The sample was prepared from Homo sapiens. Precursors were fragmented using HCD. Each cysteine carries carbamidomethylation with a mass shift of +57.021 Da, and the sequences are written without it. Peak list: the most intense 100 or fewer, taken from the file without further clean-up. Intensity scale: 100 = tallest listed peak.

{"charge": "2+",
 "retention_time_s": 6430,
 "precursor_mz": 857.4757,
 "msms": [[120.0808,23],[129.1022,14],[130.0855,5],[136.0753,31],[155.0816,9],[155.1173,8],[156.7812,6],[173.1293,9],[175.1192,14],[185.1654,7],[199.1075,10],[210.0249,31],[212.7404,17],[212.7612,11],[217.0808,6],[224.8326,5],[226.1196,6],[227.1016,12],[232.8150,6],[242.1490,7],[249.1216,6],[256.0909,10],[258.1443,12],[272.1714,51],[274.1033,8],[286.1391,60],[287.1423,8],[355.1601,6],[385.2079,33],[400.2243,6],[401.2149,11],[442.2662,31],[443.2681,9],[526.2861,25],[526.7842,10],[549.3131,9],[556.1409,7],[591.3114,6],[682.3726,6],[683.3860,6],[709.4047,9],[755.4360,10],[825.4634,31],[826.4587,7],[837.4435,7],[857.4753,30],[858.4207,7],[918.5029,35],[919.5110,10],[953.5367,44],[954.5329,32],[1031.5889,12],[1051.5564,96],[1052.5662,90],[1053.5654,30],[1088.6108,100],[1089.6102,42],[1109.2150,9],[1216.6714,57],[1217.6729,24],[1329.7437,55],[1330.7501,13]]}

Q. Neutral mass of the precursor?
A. Using (m/z − 1.00728) × 2, the mass is 1712.937 Da.

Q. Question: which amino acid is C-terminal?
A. R = arginine.

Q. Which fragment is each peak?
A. 175.1192 -> y1, 272.1714 -> y2, 401.2149 -> y3, 755.4360 -> y6, 918.5029 -> y7, 1031.5889 -> y8, 1088.6108 -> y9, 1216.6714 -> y10, 1329.7437 -> y11, 286.1391 -> b3, 385.2079 -> b4, 258.1443 -> a3, 857.4753 -> precursor(2+), 199.1075 -> internal EP-CO, 227.1016 -> internal EP, 242.1490 -> internal LQ, 136.0753 -> imm Y, 287.1423 -> b3+i, 919.5110 -> y7+i, 1089.6102 -> y9+i, 1217.6729 -> y10+i, 1330.7501 -> y11+i

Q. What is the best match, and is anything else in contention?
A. DGLVLQGLYQLLEPR
Confidence: secure, 99%

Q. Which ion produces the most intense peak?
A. At m/z 1088.6108: y9, corresponding to the last 9 residues (GLYQLLEPR), charge 1+.

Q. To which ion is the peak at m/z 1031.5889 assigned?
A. The signal at m/z 1031.5889 is annotated y8: the last 8 residues (LYQLLEPR), charge 1+.

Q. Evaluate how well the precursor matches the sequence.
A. Since the calculated m/z is 857.4803, the error works out to -5.4 ppm.